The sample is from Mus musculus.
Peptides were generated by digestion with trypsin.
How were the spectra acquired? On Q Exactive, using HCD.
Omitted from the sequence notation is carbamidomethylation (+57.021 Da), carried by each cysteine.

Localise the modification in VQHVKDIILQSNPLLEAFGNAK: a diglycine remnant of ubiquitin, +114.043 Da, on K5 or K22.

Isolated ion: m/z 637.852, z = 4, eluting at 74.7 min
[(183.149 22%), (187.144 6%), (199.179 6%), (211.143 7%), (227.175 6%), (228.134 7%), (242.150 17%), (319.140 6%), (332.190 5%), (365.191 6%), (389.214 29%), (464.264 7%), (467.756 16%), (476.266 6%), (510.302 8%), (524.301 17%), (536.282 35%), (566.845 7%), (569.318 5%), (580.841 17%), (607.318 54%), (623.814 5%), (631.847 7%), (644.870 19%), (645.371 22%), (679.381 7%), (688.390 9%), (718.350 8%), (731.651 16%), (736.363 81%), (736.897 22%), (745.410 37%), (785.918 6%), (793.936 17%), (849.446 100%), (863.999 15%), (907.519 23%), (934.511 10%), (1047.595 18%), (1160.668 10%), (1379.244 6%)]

K5, not K22, is consistent with y6+ at 607.318, y7+ at 736.363 and y8+ at 849.446. Localized to K5: VQHVK(+114.04)DIILQSNPLLEAFGNAK.

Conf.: 99%
Assignments:
183.149 int PL-CO
199.179 int II-CO
211.143 int PL
227.175 int II
228.134 b2+
242.150 int LQ
319.140 int FGN
332.190 y3+
365.191 b3+
389.214 y4+
464.264 b4+
467.756 b7++
524.301 b8++
536.282 y5+
580.841 b9++
607.318 y6+
644.870 b10++
645.371 b10++ isotope
679.381 b11-H2O++
688.390 b11++
718.350 y7-H2O+
736.363 y7+
736.897 b12-NH3++
745.410 b12++
793.936 b13++
849.446 y8+
934.511 b7+
1047.595 b8+
1160.668 b9+